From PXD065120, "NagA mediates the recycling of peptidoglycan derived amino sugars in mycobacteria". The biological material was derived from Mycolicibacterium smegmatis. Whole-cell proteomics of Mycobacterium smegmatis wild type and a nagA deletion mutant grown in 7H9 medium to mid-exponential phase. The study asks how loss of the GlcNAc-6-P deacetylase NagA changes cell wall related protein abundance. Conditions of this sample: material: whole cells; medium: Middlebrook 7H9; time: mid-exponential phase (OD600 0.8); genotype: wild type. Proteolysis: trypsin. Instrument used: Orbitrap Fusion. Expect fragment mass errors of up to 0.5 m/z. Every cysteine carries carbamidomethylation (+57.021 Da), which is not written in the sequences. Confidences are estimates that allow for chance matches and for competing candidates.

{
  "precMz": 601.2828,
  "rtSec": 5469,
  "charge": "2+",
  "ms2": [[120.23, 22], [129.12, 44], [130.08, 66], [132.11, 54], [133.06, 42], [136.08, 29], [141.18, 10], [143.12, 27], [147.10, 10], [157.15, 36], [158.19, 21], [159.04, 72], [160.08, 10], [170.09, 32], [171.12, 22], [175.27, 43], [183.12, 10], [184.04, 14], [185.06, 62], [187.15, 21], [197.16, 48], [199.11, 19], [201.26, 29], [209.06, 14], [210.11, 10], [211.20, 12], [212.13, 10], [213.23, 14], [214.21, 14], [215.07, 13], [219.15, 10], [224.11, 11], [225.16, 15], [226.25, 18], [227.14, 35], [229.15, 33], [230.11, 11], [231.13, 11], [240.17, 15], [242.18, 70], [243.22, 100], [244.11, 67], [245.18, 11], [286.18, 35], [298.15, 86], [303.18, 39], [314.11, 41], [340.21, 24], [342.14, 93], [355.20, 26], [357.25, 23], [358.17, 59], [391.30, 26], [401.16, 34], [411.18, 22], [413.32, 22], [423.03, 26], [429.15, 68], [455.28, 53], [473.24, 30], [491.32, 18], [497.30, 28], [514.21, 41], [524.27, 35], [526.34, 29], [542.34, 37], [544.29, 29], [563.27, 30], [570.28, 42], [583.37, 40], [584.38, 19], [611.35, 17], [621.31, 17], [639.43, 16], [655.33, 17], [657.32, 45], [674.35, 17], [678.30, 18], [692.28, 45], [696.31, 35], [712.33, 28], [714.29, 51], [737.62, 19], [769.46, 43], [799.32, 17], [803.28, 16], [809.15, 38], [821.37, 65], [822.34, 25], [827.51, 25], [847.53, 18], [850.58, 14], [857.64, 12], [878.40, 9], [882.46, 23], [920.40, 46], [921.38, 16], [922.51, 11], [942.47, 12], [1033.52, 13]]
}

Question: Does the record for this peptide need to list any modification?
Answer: Modifications to report: none.

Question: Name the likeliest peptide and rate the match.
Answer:
1. SPEDLDGLDQL (prob. 99%)

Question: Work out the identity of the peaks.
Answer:
242.18 → y2-18
429.15 → b4
185.06 → b2
132.11 → y1
714.29 → b7
657.32 → b6
314.11 → b3
542.34 → b5
157.15 → a2
696.31 → b7-18
286.18 → a3
524.27 → b5-18
401.16 → a4
827.51 → b8
411.18 → b4-18
942.47 → b9

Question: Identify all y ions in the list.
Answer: y1.

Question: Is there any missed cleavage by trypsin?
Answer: No missed cleavages.

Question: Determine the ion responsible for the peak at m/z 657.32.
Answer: m/z 657.32 is b6: the first 6 residues (SPEDLD), charge 1+.

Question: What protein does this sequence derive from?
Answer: Malonyl CoA-acyl carrier protein transacylase (fabD, A0R0B2), residues 280 to 290.